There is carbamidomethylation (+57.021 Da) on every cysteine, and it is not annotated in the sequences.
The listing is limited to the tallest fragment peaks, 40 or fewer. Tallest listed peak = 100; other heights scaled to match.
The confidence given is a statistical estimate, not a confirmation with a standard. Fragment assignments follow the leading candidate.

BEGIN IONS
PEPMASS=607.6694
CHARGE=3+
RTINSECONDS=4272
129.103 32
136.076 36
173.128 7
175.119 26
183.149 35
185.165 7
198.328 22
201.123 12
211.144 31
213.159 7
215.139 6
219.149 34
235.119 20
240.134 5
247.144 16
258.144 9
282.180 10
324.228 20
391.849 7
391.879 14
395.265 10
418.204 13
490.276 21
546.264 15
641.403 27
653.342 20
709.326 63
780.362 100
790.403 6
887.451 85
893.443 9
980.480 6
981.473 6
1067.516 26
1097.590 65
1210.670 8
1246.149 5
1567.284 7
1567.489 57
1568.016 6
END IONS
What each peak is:
136.076,Y immonium
173.128,internal-LS-CO
175.119,y1
183.149,internal-PI-CO
201.123,internal-LS
211.144,internal-PI
219.149,a2
247.144,b2
282.180,internal-API
324.228,internal-PIL
395.265,internal-APIL
418.204,y3
546.264,y4
641.403,b6
709.326,y5
780.362,y6
893.443,y7
980.480,y8
1067.516,y9
Best candidate: FVAPILLSSLAYQNER
Match probability: 99%
Modified residues: none
Calculated monoisotopic mass: 1819.9832 Da
Error: +1.7 ppm
Order taken from the database: F1-V2, A3-L6, N14-E15

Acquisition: Material from Schistosoma mansoni was analysed. Peptides were produced with trypsin as the protease.